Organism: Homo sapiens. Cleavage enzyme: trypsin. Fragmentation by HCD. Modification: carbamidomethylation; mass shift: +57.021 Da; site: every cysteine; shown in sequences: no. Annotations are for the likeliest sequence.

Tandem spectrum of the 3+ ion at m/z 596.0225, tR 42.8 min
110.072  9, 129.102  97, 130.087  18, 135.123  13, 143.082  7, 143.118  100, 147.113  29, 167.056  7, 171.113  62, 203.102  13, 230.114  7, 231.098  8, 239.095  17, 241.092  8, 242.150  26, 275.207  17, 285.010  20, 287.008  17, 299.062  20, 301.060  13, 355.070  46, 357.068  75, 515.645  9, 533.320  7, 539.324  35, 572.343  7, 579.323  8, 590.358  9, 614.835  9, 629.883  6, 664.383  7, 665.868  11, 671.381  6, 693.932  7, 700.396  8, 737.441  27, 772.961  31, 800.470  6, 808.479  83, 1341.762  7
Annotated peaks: 147.113 y1 +K, 275.207 y2 +K, 629.883 y12++, 693.932 y13++ +K, 737.441 y14++ +S, 772.961 y15++ +A, 515.645 y15+++, 808.479 y16++ +A, 539.324 y16+++, 572.343 y17+++ +V, 171.113 b2 +AV, 242.150 b3 +A, 129.102 y1-H2O, 130.087 y1-NH3, 143.118 a2, 143.082 AA internal, 230.114 AAS internal
Sequences that fit:
1. AVAASKERSGVSLAALKK (prob. 90%)
Mods: none
Formula: C77H140N24O24
Error: -0.9 ppm
Intensity explained: 62%
Bonds covered: 8 of 17